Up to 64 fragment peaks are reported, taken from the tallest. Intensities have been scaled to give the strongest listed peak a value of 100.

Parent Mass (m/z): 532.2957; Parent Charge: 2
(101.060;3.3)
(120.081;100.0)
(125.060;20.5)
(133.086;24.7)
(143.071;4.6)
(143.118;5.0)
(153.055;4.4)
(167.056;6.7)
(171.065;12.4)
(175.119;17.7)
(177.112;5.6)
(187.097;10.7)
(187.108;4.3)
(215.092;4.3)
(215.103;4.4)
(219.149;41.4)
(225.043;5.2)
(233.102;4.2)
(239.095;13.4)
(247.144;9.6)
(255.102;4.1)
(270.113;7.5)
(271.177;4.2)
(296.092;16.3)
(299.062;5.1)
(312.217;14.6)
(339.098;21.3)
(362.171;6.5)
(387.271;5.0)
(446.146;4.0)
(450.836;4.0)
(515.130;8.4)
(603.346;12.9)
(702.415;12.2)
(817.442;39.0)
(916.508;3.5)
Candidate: FVDVSQ(+0.98)VIR [98%]
Elemental formula: C48H78N12O15
Monoisotopic mass: 1062.5710 Da
Intensity explained: 55%
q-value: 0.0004
From protein: Glutathione hydrolase 1 proenzyme (Ggt1, P07314)
Species: Rattus norvegicus
Residues whose order the peaks leave open: S5-Q6, V7-I8
Marked peaks:
mz,ion
175.119,y1
387.271,y3
603.346,y5
702.415,y6
817.442,y7
916.508,y8
247.144,b2
362.171,b3
271.177,y2-NH3
219.149,a2
187.108,VS internal
215.103,VD internal
120.081,imm(F)

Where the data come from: Organism(s): Rattus norvegicus. Conditions of this sample: method: nanoLC-MS/MS, data-dependent acquisition, label-free. The proteins underwent trypsin digestion.